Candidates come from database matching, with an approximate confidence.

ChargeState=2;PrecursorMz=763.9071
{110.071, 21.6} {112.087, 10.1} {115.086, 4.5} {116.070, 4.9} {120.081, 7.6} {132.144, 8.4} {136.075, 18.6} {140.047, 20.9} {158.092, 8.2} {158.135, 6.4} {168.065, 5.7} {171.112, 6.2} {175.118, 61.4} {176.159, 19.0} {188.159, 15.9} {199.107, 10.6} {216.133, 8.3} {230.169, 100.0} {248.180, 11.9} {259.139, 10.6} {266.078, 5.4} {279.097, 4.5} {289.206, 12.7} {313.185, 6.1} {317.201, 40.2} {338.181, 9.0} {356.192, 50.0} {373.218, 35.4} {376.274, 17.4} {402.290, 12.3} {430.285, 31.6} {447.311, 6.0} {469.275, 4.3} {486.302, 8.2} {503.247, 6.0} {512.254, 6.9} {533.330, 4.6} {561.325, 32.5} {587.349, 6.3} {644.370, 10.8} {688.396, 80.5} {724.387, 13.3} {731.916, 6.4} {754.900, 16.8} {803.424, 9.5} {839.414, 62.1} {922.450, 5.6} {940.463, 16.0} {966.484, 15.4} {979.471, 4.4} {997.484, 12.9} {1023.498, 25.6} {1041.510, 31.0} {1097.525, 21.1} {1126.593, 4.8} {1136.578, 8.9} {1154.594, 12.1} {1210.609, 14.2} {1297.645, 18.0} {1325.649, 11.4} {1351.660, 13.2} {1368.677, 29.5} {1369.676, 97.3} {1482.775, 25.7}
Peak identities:
230.169  cleaved tag
688.396  y6+
839.414  b5+
175.118  y1+
356.192  y3-NH3+
317.201  b1+
373.218  y3+
561.325  b3+
430.285  b2+
1041.510  b7+
1023.498  b7-H2O+
1097.525  y9+
136.075  Y immonium
754.900  precursor-H2O++
940.463  b6+
966.484  y8+
1210.609  y10+
724.387  b4+
289.206  a1+
402.290  a2+
1154.594  b8+
259.139  y2-NH3+
199.107  internal-PT
112.087  R-NH3 immonium
803.424  y7+
1136.578  b8-H2O+
486.302  y4+
158.092  y1-NH3+
587.349  y5+
171.112  internal-PT-CO
922.450  b6-H2O+
1126.593  a8+
533.330  a3+
279.097  internal-YD
469.275  y4-NH3+
Interpretation: (tmt)-SLMYDTTIPTR
Reliability: secure
Modifications: a TMT 6/10/11-plex tag on the N-terminus; Chemical formula: C64[13C]4H112N15[15N]O21S; Monoisotopic mass: 1525.8013 Da; Precursor mass error: -1.1 ppm; Explained intensity: 66%; Backbone bonds with an ion: 9 of 10; Measured neutral mass: 1525.800 Da

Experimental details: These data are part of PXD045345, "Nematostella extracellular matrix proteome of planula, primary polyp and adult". Species of origin: Nematostella vectensis. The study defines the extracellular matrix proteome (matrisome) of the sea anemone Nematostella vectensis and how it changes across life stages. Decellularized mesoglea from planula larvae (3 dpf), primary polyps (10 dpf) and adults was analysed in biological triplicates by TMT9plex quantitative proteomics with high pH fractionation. Conditions of this sample: material: decellularized mesoglea (extracellular matrix). Digested with trypsin. The instrument in this experiment was Q Exactive.